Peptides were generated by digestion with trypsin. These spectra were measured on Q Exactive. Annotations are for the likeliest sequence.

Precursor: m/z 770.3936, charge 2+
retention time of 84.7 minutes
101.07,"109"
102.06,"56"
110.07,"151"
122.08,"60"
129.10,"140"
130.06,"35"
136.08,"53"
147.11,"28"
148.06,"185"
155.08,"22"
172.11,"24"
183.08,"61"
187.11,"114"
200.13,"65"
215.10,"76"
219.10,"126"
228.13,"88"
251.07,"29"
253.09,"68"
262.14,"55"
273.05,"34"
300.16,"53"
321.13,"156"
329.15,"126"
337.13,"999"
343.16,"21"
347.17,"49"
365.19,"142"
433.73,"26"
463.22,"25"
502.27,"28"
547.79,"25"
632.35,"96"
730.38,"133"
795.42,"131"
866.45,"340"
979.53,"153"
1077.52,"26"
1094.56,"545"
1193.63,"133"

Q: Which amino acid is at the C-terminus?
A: That is glutamate (E).

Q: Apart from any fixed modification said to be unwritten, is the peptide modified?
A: No reportable modification.

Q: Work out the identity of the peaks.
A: y1+ +E (148.06), y2+ +A (219.10), b2+ +NI (228.13), b3+ +H (365.19), b6+ +PGL (632.35), b7+ +Y (795.42), b8+ +A (866.45), b8++ (433.73), b9+ +I (979.53), b10+ +D (1094.56), b10++ (547.79), b11+ +V (1193.63), y3-H2O+ (329.15), int PG (155.08), int DV-CO (187.11), int DV (215.10), int AID (300.16), int DVQ (343.16), int YAID (463.22), int PGLYA (502.27), immonium Q (101.07), immonium H (110.07), immonium Y (136.08)

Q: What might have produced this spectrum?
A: NIHPGLYAIDVQAE
How sure: 0.99
Also possible: none

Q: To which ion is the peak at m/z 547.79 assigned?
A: Peak m/z 547.79 -> b10++: the first 10 residues (NIHPGLYAID), charge 2+.

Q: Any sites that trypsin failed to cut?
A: Zero missed sites.

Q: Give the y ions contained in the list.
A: y1 and y2.

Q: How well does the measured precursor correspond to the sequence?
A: From the calculated m/z, 770.3937, an error of -0.2 ppm follows.